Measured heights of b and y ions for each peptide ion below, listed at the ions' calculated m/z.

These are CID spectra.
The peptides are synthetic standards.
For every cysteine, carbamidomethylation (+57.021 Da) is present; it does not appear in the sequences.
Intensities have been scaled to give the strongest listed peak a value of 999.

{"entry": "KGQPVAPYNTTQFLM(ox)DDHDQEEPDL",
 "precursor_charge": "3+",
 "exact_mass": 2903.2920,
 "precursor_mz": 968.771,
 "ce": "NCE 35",
 "mzs": [314.1823,344.1816,421.2320,473.2242,478.2534,510.3035,528.7773,549.2227,579.3011,581.3406,602.2668,606.7362,643.3304,680.2539,716.8646,730.3254,773.4066,810.3301,841.4567,845.3523,846.9243,874.3594,904.4378,924.8832,955.4996,975.4071,982.4113,1030.4807,1032.4286,1056.5472,1087.9943,1097.4382,1152.0236,1157.5950,1162.4866,1198.0051,1212.4651,1216.5448,1281.0660,1285.6536,1329.5925,1359.5005,1387.1060,1432.7219,1472.5846,1545.8060,1619.6530,1807.8684,1922.8953],
 "intensities": [1,105,1,11,1,2,1,1,1,6,3,1,3,1,4,1,7,4,2,4,8,1,9,3,2,1,1,11,1,2,6,1,48,2,10,5,3,123,999,3,1,4,13,1,2,1,1,1,1],
 "annotation": ["b3","y3","b8 2+","y4","b9 2+","b5","b10 2+","y9 2+","b11 2+","b6","y5","y10 2+","b12 2+","y11 2+","b13 2+","y6","b14 2+","y13 2+","b8","y7","b15 2+","y14 2+","b16 2+","y15 2+","b9","y16 2+","y8","b18 2+","y17 2+","b10","b19 2+","y9","b20 2+","b11","y19 2+","y20 2+","y10","b21 2+","b22 2+","b12","b23 2+","y11","b24 2+","b13","y12","b14","y13","b16","b17"]}

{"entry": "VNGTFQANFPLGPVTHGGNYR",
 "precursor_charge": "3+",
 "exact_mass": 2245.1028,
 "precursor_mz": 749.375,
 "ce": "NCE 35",
 "mzs": [214.1186,255.1270,271.1401,338.1823,352.1672,372.1878,402.6910,452.2252,500.7516,509.2467,519.2562,529.2623,566.2681,634.3307,647.3148,703.3270,707.8649,718.3519,764.8864,800.4050,804.3748,832.3948,840.9283,864.4343,869.4390,903.4431,937.9684,954.9712,979.4632,988.4923,1000.4959,1017.0031,1036.5028,1057.5173,1076.5160,1170.6014,1189.6000,1246.6215,1267.6542,1343.6743,1414.7227,1442.7427],
 "intensities": [4,14,28,20,15,72,54,163,121,43,79,169,101,999,179,195,235,154,443,751,101,63,39,553,80,39,897,38,118,210,48,637,37,124,6,12,42,7,25,7,10,4],
 "annotation": ["b2","y4 2+","b3","y2","y6 2+","b4","y7 2+","y3","y9 2+","y4","b5","y10 2+","y5","y12 2+","b6","y6","y13 2+","b7","y14 2+","y15 2+","y7","b8","b16 2+","y16 2+","b17 2+","y8","y17 2+","b19 2+","b9","y18 2+","y9","y19 2+","b20 2+","y10","b10","y11","b11","b12","y12","b13","y13","b14"]}

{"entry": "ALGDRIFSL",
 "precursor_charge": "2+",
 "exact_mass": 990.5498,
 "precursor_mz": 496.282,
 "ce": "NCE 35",
 "mzs": [185.1284,219.1339,242.1499,257.1426,318.1974,357.1768,366.2024,375.7109,387.2189,404.2216,430.7349,460.7636,479.2864,513.2780,626.3621,635.3875,750.4145,773.4304,807.4359,860.4625,920.5200],
 "intensities": [206,378,17,1,1,27,141,1,25,66,194,136,45,65,275,40,44,706,999,243,6],
 "annotation": ["b2","y2","b3","b5 2+","y5 2+","b4","y3","y6 2+","b7 2+","y7 2+","b8 2+","y8 2+","y4","b5","b6","y5","y6","b7","y7","b8","y8"]}